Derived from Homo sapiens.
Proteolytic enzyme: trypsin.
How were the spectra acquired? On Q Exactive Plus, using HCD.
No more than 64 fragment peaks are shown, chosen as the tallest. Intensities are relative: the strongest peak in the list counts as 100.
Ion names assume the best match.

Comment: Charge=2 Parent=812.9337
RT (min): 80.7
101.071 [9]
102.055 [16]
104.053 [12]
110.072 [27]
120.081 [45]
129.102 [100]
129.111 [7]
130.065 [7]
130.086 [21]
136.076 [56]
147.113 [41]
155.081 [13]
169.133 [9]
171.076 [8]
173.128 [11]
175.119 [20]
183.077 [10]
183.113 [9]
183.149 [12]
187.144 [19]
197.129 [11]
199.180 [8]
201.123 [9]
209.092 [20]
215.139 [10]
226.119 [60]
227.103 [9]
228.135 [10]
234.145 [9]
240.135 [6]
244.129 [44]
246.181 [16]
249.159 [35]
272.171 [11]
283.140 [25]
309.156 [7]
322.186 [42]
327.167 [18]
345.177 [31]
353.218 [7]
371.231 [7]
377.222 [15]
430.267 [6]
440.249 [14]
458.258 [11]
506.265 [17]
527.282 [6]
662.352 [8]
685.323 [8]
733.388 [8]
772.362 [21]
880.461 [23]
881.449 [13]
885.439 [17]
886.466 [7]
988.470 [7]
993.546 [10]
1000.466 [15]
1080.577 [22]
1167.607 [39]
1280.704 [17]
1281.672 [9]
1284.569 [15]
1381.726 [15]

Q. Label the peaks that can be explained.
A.
147.113 → y1 +K
246.181 → y2 +V
377.222 → y3 +M
506.265 → y4 +E
733.388 → y6 +NI
880.461 → y7 +F
993.546 → y8 +I
1080.577 → y9 +S
1167.607 → y10 +S
244.129 → b2 +DK
345.177 → b3 +T
458.258 → b4 +L
129.102 → y1-H2O
130.086 → y1-NH3
226.119 → b2-H2O
227.103 → b2-NH3
327.167 → b3-H2O
440.249 → b4-H2O
527.282 → b5-H2O
430.267 → a4
173.128 → internal LS-CO
183.113 → internal LS-H2O
187.144 → internal TL-CO
197.129 → internal TL-H2O
201.123 → internal LS
215.139 → internal TL
228.135 → internal NI
102.055 → imm E
104.053 → imm M
120.081 → imm F

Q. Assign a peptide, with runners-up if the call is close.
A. DKTLSSIFNIEMVK (very strong)

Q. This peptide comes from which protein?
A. ATP synthase mitochondrial F1 complex assembly factor 1 (ATPAF1, Q5TC12), residues 141 to 154.

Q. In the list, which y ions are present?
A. y1, y2, y3, y4, y6, y7, y8, y9 and y10.

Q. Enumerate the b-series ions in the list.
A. b2, b3 and b4.

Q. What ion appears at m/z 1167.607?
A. m/z 1167.607 is labelled y10, which refers to the last 10 residues (SSIFNIEMVK), charge 1+.